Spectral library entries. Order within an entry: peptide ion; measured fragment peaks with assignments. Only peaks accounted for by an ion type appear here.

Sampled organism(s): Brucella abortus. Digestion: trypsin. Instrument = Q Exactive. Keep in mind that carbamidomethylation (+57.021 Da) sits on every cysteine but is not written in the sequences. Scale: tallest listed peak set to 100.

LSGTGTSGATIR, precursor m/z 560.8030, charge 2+
131.082 5 int. GT-CO
159.078 8 int. GT
173.129 100 a2
183.114 6 b2-H2O
201.123 34 b2
228.100 8 int. SGT-H2O
240.135 16 b3-H2O
246.107 4 int. SGT
389.250 6 y3
423.229 8 y9-H2O^2
451.740 6 y10-H2O^2
495.257 4 y11-H2O^2
517.312 33 y5
604.343 62 y6
705.392 33 y7
744.399 6 y8-H2O
762.411 81 y8
863.459 23 y9
902.465 18 y10-H2O
920.481 72 y10
1007.510 63 y11
Certainty: 99%

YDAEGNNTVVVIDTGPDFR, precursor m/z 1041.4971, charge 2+
279.100 15 b2
322.188 74 y2
350.138 20 b3
692.333 73 y6
807.358 52 y7
920.439 71 y8
1019.526 100 y9
1118.581 74 y10
1217.665 26 y11
1318.698 55 y12
1603.804 25 y15
Certainty: 99%

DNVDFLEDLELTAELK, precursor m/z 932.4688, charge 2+
120.081 11 F immonium
212.065 11 b2-H2O
230.077 100 b2
329.146 19 b3
444.177 12 b4
561.324 22 y5
803.456 16 y7
1031.562 16 y9
1160.601 49 y10
1273.670 43 y11
1420.735 16 y12
1535.767 16 y13
Certainty: 99%

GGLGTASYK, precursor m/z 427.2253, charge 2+
129.103 14 y1-H2O
130.086 9 y1-NH3
136.076 8 Y immonium
143.118 14 int. GL-CO
147.113 15 y1
159.077 2 int. GT
171.113 4 int. GL
210.125 2 b3-H2O
228.134 4 b3
285.157 2 b4
304.656 7 y6-H2O^2
310.177 18 y2
317.145 3 int. GTAS
361.197 10 y7-H2O^2
397.209 16 y3
450.237 2 y4-H2O
468.248 19 y4
569.295 18 y5
608.304 28 y6-H2O
626.316 100 y6
739.401 3 y7
Certainty: 99%

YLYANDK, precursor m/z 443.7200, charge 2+
129.103 7 y1-H2O
130.087 4 y1-NH3
136.076 100 Y immonium
207.113 4 int. YA-CO
235.108 6 int. YA
244.130 3 y2-H2O
249.160 46 a2
262.140 11 y2
277.155 8 b2
301.116 3 int. AND
349.150 3 int. YAN
359.156 6 y3-NH3
376.184 14 y3
430.193 3 y4-NH3
447.219 18 y4
464.179 5 int. YAND
592.271 2 y5-H2O
593.259 2 y5-NH3
610.285 43 y5
723.370 11 y6
Certainty: 99%